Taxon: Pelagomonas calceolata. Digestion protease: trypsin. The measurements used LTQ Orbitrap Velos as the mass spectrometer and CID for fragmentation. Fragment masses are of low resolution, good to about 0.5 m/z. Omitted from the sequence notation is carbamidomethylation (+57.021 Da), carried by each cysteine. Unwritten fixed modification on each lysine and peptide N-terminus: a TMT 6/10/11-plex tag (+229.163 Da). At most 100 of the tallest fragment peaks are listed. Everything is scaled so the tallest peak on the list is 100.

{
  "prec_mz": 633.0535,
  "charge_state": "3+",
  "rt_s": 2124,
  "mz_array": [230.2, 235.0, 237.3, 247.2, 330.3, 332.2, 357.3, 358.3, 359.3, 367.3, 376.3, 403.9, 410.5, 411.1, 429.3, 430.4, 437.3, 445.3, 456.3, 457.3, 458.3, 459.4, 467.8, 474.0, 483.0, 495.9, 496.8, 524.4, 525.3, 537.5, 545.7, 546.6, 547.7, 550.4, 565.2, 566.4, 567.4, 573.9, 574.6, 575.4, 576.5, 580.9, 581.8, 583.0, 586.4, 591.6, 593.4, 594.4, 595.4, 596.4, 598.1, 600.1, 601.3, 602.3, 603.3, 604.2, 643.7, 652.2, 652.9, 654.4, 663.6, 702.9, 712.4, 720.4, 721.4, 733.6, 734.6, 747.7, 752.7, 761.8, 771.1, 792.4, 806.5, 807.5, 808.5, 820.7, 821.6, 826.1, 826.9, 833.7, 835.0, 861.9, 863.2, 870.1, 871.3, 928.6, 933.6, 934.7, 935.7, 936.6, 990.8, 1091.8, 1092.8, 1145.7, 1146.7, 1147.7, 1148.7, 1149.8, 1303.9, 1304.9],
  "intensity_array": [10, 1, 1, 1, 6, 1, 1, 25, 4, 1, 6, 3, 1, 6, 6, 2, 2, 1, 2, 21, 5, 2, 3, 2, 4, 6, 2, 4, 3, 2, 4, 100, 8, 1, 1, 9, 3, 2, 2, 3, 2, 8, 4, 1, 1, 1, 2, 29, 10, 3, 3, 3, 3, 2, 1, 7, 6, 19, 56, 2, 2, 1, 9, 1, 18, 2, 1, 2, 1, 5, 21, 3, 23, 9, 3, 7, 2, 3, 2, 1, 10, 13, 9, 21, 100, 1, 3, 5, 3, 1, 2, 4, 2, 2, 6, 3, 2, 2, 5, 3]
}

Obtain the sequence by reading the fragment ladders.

Precursor m/z 633.0535 at 3+ works out to 1896.139 Da neutral mass.

y-ion ladder, read starting at the C-terminus, from H2O plus a proton (19.018):
y1 376.3: +357.3 = K(+229.16)
y2 733.6: +357.3 = K(+229.16)
y3 820.7: +87.1 = S
y5 990.8: +170.1 = possibly A + V, or G + L/I (order not shown)
y6 1091.8: +101.0 = T
y8 1303.9: +212.1 = possibly D + P, or L/I + V (order not shown)
Step from the last y ion to MH+: 593.2 = residues not identified by this step

b ladder (N-terminus first), start = proton (1.007):
b1 358.3: +357.3 = Q with the terminal +229.16
b2 457.3: +99.0 = V
b3 594.4: +137.1 = H
b5 806.5: +212.1 = possibly D + P, or L/I + V (order not shown)

Reading, N- to C-terminus: QVH[gap 212.1]T[gap 170.1]SKK (unresolved stretches are given as masses).

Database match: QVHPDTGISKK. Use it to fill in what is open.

212.1 = PD (calculated 212.080)
170.1 = GI (calculated 170.106)
Peptide mass: 1896.140 Da (calculated).

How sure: 0.99
Peak labels: {"y1+": 376.3, "y2+": 733.6, "y3+": 820.7, "y5+": 990.8, "y5++": 495.9, "y6+": 1091.8, "y6++": 546.6, "y7++": 604.2, "y8+": 1303.9, "y8++": 652.9, "y9++": 721.4, "b1+": 358.3, "b2+": 457.3, "b3+": 594.4, "b5+": 806.5, "b5++": 403.9, "b7++": 483.0, "b9-H2O+": 1146.7, "a1+": 330.3, "a2+": 429.3, "a3+": 566.4, "y9-NH3++ or y9-H2O++": 712.4, "b2+ M+1": 458.3, "b3+ M+1": 595.4, "y2+ M+1": 734.6, "b5+ M+1": 807.5, "y3+ M+1": 821.6, "y6+ M+1": 1092.8, "b9-H2O+ M+1": 1147.7, "y8+ M+1": 1304.9}